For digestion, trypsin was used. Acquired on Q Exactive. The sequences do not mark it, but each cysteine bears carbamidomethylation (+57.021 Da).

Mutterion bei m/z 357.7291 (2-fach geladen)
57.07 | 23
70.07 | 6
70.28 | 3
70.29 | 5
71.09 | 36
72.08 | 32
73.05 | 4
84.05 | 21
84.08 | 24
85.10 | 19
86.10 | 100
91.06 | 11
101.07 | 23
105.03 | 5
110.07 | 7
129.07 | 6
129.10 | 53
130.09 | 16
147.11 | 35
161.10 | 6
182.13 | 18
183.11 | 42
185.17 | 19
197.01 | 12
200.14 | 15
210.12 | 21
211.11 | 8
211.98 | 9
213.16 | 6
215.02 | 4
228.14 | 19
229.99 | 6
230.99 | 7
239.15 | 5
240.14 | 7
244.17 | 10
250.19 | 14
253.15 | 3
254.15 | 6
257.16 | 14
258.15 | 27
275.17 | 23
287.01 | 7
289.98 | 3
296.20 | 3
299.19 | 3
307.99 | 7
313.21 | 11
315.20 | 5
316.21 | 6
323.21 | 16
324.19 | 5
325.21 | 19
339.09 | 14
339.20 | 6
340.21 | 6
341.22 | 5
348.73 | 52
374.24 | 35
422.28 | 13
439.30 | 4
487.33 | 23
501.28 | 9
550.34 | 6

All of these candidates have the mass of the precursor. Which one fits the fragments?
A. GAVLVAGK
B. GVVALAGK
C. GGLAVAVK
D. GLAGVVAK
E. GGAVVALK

It is A, GAVLVAGK. A count of matched b and y ions gives 8 for A, 2 for B, 4 for C, 1 for D and 1 for E.

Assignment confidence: almost certain
Annotation: 86.10 imm(L/I), 129.10 y1-H2O, 348.73 precursor-H2O++, 147.11 y1, 374.24 y4, 72.08 imm(V), 258.15 y3-NH3, 84.08 imm(K-NH3), 487.33 y5, 101.07 a2, 275.17 y3, 210.12 b3-H2O, 185.17 int. VL-CO, 228.14 b3, 323.21 b4-H2O, 130.09 y1-NH3, 200.14 a3, 257.16 y3-H2O, 422.28 b5-H2O, 244.17 y5++, 213.16 int. VL, 129.07 b2, 550.34 b7-H2O, 341.22 b4